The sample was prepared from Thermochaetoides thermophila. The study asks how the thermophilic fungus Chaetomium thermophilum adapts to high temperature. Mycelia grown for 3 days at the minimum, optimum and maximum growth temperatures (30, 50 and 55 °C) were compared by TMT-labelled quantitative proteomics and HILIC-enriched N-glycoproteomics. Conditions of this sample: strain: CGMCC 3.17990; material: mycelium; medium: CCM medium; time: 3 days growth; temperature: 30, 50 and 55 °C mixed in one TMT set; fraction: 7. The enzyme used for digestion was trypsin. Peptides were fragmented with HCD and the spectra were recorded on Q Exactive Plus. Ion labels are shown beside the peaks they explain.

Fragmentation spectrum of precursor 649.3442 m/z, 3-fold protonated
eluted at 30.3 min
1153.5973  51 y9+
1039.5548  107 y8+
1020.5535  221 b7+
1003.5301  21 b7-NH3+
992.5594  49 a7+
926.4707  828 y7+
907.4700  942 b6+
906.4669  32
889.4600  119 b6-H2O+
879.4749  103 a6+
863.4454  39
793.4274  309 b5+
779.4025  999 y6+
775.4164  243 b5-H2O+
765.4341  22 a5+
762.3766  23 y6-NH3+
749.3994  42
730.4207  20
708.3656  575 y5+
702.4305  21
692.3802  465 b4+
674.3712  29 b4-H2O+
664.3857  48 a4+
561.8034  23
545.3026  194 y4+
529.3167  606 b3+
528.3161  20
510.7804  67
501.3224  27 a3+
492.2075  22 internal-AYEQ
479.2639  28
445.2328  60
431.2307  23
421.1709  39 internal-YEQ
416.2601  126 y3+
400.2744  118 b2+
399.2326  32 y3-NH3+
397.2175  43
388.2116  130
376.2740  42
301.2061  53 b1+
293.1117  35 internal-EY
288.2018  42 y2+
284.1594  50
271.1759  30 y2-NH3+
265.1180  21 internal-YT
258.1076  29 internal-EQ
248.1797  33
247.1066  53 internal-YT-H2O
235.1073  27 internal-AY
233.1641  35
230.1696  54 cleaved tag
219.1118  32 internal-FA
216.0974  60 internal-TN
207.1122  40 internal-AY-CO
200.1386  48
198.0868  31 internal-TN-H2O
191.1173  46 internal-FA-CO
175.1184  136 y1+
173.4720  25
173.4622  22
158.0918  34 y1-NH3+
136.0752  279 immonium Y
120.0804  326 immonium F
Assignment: (+229.16)-AVEYTNLFAYEQIR (high)
Mods: a TMT 6/10/11-plex tag on the N-terminus | Elemental formula: C87[13C]4H137N20[15N]O26 | Calculated monoisotopic mass: 1945.0148 Da | Protein match: AP-1 complex subunit gamma (CTHT_0067850, G0SGW9) | Location: 572-585 | Protein's organism: Chaetomium thermophilum | Observed mass: 1945.011 Da